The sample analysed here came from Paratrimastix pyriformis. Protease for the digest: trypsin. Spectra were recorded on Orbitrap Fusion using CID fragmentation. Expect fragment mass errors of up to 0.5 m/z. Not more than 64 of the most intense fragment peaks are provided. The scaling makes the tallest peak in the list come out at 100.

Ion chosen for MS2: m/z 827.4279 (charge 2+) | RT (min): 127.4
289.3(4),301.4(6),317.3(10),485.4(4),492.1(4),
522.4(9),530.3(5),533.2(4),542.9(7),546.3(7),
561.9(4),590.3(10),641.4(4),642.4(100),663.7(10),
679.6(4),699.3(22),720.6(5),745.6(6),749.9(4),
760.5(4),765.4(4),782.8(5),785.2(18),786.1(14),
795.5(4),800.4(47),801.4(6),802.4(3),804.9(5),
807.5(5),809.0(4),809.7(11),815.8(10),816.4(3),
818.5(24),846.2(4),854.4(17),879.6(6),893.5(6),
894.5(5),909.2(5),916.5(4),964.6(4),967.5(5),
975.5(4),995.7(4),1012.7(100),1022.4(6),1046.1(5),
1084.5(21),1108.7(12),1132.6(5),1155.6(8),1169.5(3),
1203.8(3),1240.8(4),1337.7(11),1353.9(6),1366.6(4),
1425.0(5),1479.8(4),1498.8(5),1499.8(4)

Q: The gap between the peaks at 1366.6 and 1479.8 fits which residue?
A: The two peaks differ by 113.2; this matches leucine or isoleucine (L/I), residue mass 113.1.

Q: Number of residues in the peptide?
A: 11 residues.

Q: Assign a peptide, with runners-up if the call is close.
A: (tmt)-SPLDPDWYYIR
Reliability: 0.99

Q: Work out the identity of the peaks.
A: y5 (800.4), y7 (1012.7), y9 (1240.8), y10 (1337.7), b1 (317.3), b4 (642.4), b6 (854.4), b8 (1203.8), b9 (1366.6), b10 (1479.8), b7-H2O (1022.4), a1 (289.3), p-H2O++ (818.5), y5 isotope (801.4)

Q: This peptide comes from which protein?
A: 40S ribosomal protein S19-1 (PAPYR_9405, A0ABQ8UC38), residues 56 to 66.

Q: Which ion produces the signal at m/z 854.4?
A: The annotation at m/z 854.4 is b6, which stands for the first 6 residues (SPLDPD), charge 1+.

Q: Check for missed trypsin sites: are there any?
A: No missed cleavages.